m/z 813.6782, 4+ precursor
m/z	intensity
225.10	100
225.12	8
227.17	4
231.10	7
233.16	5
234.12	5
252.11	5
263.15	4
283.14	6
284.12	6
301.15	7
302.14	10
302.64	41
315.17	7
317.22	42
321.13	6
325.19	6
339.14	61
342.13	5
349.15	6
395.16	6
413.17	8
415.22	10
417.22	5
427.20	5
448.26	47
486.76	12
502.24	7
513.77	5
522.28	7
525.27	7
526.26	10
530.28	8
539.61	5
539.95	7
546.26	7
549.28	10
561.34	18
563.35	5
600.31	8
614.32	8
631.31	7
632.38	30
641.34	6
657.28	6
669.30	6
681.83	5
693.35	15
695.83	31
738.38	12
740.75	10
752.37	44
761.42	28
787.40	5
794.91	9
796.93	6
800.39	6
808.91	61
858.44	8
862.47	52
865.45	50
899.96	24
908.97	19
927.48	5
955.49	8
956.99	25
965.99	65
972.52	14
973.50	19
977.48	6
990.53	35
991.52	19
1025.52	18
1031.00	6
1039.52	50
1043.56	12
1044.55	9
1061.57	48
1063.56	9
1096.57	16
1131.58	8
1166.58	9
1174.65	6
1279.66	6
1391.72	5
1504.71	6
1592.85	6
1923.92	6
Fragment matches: b2 225.10, b17^2 965.99, b3 339.14, b14^2 808.91, y8 862.47, b15^2 865.45, b18^2 1039.52, y10 1061.57, y4 448.26, b13^2 752.37, y3 317.22, y9 990.53, b12^2 695.83, y6 632.38, y7 761.42, b17-18^2 956.99, b16-18^2 899.96, b16^2 908.97, y9-17 973.50, y5 561.34, b18^3 693.35, y9-18 972.52, y9-18^2 486.76, y10-18 1043.56, b5 549.28, int TEAL 415.22, int TEA 302.14, y10-17 1044.55, b20^2 1131.58, y10-18^2 522.28, b11^2 631.31, b14^3 isotope 539.95, int TE 231.10, int AQT 301.15, int SNF 349.15, int NPI 325.19, b9 977.48, y11 1174.65, b3-18 321.13, y23-17^2 1279.66, b18-17^2 1031.00, b14-17^2 800.39, int AQT-18 283.14, int TEA-18 284.12, b14^3 539.61, int HN 252.11, int IL 227.17
Peptide matches:
1) SHNPIKNGEFHEILLSNFLAQTEALMLGK (very high)
PTMs: none | Chemical formula: C146H231N39O43S | Bonds covered: 20 of 28 | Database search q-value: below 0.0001 | Neutral mass: 3250.684 Da | Stretches of unproven order: S1-H2, P4-I5, K6-E9, F10-H11, L27-K29

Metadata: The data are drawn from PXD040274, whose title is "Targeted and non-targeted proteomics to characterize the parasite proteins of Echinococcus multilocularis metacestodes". Derived from Echinococcus multilocularis. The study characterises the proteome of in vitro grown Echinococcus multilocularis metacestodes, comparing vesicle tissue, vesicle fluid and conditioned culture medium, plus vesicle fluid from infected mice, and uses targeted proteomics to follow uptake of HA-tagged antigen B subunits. Recorded for this sample: material: metacestode vesicle tissue; method: nanoLC C18, Q Exactive, data-dependent label-free. Protease used: trypsin. Fragmented using HCD.